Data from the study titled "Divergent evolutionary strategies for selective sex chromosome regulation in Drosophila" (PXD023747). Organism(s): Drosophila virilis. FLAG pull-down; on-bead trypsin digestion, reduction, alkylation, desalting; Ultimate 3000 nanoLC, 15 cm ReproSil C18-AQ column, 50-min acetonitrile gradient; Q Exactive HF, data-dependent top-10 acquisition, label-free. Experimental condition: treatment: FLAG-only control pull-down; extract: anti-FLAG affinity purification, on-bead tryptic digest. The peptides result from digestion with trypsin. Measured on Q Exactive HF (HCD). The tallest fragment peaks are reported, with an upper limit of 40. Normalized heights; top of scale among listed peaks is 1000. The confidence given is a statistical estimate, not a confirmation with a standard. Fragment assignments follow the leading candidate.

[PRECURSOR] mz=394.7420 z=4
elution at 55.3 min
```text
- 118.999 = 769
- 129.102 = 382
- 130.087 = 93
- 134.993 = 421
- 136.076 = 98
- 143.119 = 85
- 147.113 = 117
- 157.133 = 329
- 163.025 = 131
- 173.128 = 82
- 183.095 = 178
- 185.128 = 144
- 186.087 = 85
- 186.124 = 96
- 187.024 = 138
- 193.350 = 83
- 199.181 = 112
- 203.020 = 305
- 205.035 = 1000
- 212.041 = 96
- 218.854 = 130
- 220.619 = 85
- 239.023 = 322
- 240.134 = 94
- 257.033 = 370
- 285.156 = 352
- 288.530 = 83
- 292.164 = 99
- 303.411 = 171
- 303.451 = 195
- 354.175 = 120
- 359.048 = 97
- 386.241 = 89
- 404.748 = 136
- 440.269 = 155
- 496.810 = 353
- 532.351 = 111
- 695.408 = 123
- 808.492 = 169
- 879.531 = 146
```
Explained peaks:
y(1)-H2O 129.10
y(8)^2 496.81
b(3) 285.16
y(6) 808.49
y(7)^2 440.27
y(7) 879.53
y(6)^2 404.75
y(5) 695.41
y(1) 147.11
y(4) 532.35
imm Y 136.08
y(1)-NH3 130.09
y(3)-H2O 386.24
a(2) 143.12
ID: VANVSLLALYKEKK
P(correct): 99%
PTMs: none
Formula: C73H126N18O20
Error: -0.4 ppm
Explained intensity: 30%
Cleavages seen: 7 of 13
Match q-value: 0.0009
Measured neutral mass: 1574.939 Da